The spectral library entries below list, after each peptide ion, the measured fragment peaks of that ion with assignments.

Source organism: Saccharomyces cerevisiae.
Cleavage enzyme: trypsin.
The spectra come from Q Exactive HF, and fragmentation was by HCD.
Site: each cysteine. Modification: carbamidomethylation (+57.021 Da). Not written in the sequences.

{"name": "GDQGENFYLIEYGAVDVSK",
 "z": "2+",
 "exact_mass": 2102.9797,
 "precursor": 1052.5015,
 "x": [110.072, 120.081, 129.102, 130.086, 136.076, 147.113, 155.082, 159.092, 173.129, 199.108, 201.124, 226.118, 227.102, 234.145, 297.193, 325.189, 328.152, 448.243, 451.557, 472.277, 559.211, 584.196, 614.633, 618.343, 675.367, 838.431, 885.105, 920.437, 949.461, 967.474, 1042.994, 1080.561, 1081.542, 1193.644, 1194.629, 1356.705, 1357.692, 1383.057, 1503.754, 1633.789],
 "i": [33, 90, 52, 24, 84, 36, 31, 72, 32, 24, 49, 47, 33, 25, 26, 24, 20, 31, 22, 32, 27, 25, 24, 21, 52, 56, 22, 24, 26, 100, 24, 87, 22, 96, 23, 77, 19, 21, 26, 24],
 "ion": ["", "immonium F", "y1-H2O", "y1-NH3", "immonium Y", "y1", "", "", "", "", "", "", "", "y2", "", "", "", "y4", "", "", "", "b6-NH3", "", "y6", "y7", "y8", "", "", "y9-H2O", "y9", "", "y10", "", "y11", "", "y12", "", "", "", ""]}
Assignment confidence: 0.99

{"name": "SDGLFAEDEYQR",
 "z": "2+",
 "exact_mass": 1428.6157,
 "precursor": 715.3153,
 "x": [101.071, 120.081, 129.103, 136.076, 143.118, 157.061, 169.097, 171.113, 175.072, 175.119, 191.118, 203.066, 219.113, 227.175, 232.074, 240.134, 242.150, 260.088, 286.145, 303.178, 309.156, 318.181, 327.166, 345.177, 355.161, 355.234, 362.134, 373.173, 389.167, 466.243, 492.246, 502.229, 595.283, 710.312, 787.407, 839.353, 910.391, 987.525, 1057.459, 1227.563],
 "i": [5, 40, 4, 6, 14, 6, 8, 6, 6, 20, 6, 28, 7, 5, 6, 6, 8, 100, 8, 6, 6, 6, 23, 34, 6, 6, 7, 16, 20, 13, 6, 4, 28, 27, 5, 36, 75, 5, 89, 6],
 "ion": ["immonium Q", "immonium F", "", "immonium Y", "int. GL-CO", "", "", "int. GL", "a2", "y1", "int. FA-CO", "b2", "int. FA", "", "", "", "", "b3", "", "y2", "", "int. GLF", "", "a4", "b4-H2O", "", "", "b4", "", "y3", "", "b5-H2O", "y4", "y5", "", "y6", "y7", "", "y8", "y10"]}
Assignment confidence: 0.99